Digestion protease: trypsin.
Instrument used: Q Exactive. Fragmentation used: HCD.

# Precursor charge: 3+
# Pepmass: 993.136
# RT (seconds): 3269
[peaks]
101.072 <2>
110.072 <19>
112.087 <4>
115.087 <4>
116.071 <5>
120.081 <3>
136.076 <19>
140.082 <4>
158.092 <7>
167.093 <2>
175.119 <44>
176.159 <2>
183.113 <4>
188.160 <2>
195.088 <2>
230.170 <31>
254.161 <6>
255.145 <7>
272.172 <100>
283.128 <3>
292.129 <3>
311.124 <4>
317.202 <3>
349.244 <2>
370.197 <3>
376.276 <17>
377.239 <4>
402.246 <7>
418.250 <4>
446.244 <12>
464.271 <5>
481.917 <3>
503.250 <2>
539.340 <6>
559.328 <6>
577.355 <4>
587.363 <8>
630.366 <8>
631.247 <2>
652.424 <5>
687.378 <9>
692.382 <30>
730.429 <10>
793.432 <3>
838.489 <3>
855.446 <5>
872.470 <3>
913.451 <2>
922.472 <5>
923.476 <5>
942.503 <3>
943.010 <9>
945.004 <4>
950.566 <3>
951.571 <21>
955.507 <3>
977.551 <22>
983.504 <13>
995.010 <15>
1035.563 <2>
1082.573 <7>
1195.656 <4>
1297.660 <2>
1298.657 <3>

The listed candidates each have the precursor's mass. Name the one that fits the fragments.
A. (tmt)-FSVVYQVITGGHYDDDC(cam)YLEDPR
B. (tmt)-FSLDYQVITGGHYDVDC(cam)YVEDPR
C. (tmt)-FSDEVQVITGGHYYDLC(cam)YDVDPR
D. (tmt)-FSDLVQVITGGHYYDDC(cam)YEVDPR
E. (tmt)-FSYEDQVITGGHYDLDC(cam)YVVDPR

Candidate B. Matched b and y ions stand at 4 for A, 11 for B, 5 for C, 5 for D and 4 for E.

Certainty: 0.99
Ion assignments: [(101.072, "immonium Q"), (110.072, "immonium H"), (112.087, "immonium R-NH3"), (120.081, "immonium F"), (136.076, "immonium Y"), (158.092, "y1-NH3"), (167.093, "int(GH-CO)"), (175.119, "y1"), (195.088, "int(GH)"), (230.170, "intact tag"), (254.161, "y2-H2O"), (255.145, "y2-NH3"), (272.172, "y2"), (292.129, "int(YQ)"), (349.244, "a1"), (377.239, "b1"), (464.271, "b2"), (577.355, "b3"), (692.382, "b4"), (855.446, "b5"), (913.451, "b14++"), (955.507, "a6"), (983.504, "b6"), (1082.573, "b7"), (1195.656, "b8")]